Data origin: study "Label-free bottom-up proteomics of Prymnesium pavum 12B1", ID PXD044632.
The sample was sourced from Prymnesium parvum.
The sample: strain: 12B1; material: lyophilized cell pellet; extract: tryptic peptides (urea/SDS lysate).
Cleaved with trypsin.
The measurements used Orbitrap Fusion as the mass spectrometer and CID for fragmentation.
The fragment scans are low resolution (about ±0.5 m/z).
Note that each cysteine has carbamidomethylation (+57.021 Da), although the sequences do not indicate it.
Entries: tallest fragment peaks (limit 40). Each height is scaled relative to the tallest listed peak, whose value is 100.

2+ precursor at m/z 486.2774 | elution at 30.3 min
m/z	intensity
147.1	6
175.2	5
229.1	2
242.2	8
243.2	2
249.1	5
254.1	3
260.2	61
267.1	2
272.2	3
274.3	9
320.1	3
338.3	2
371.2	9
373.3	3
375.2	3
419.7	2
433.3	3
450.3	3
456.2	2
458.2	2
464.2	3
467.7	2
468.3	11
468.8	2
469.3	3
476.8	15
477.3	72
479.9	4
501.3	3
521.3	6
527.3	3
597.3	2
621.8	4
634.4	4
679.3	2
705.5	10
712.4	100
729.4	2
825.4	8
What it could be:
1) RPTIEDIK [near certain]
Mods: none; Molecular formula: C42H74N12O14; Mass error: -4.6 ppm; Cleavages seen: 5 of 7; Species: Prymnesium parvum; Precursor neutral mass: 970.540 Da
Peak identities: y1+ +K at 147.1, y2+ +I at 260.2, y3+ +D at 375.2, b2+ +RP at 254.1, b4+ +TI at 468.3, b5+ +E at 597.3, b6+ +D at 712.4, b7+ +I at 825.4, y2-H2O+ at 242.2, b3-NH3+ at 338.3, b4-H2O+ at 450.3, precursor-H2O++ at 477.3